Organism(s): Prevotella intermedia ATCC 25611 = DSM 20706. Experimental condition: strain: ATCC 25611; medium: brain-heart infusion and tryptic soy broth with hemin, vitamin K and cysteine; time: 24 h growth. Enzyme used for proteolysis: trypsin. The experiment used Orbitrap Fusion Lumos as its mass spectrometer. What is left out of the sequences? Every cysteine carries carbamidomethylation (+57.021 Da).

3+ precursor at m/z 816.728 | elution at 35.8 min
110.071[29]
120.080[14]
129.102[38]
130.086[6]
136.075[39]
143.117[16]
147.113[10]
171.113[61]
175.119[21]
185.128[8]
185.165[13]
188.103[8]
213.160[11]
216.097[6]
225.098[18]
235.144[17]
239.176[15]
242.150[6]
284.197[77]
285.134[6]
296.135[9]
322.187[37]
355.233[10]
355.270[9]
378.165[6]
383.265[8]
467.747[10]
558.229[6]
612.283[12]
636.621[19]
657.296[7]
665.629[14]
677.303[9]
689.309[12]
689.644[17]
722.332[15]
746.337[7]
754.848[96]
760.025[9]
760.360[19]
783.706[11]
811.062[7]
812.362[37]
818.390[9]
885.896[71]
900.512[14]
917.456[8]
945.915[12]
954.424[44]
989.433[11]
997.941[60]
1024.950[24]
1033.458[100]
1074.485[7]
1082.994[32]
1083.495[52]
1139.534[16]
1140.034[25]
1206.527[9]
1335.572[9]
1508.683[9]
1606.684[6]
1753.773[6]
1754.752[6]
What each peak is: y17^2 1033.458, y12^2 754.848, b3 284.197, y14^2 885.896, b2 171.113, y16^2 997.941, y18^2 isotope 1083.495, y15^2 954.424, y13^2 812.362, y2 322.187, y18^2 1082.994, immonium H 110.071, y19^2 isotope 1140.034, y17-NH3^2 1024.950, y1 175.119, y19^3 isotope 760.360, internal SH 225.098, a2 143.117, y19^2 1139.534, y18^3 722.332, immonium F 120.080, internal LV-CO 185.165, y15-NH3^2 945.915, y9^2 612.283, y16-NH3^2 989.433, internal LV 213.160, y20^3 783.706, internal ALVA 355.233, y7^2 467.747, y12 1508.683, y6-NH3 818.390, internal ASH 296.135, y10-NH3 1335.572, a4 355.270, y9-NH3 1206.527, y19^3 760.025, internal AL 185.128, b4 383.265, y7-NH3 917.456, y18-NH3^2 1074.485, y12-NH3^2 746.337, y13-NH3 1606.684, internal HF 285.134
Best candidate: VALVASHFDGVECEVNNREFR
Reliability: 99%
Monoisotopic mass: 2447.1652 Da
Intensity explained: 80%
Bond coverage: 13 of 20
Observed mass: 2447.162 Da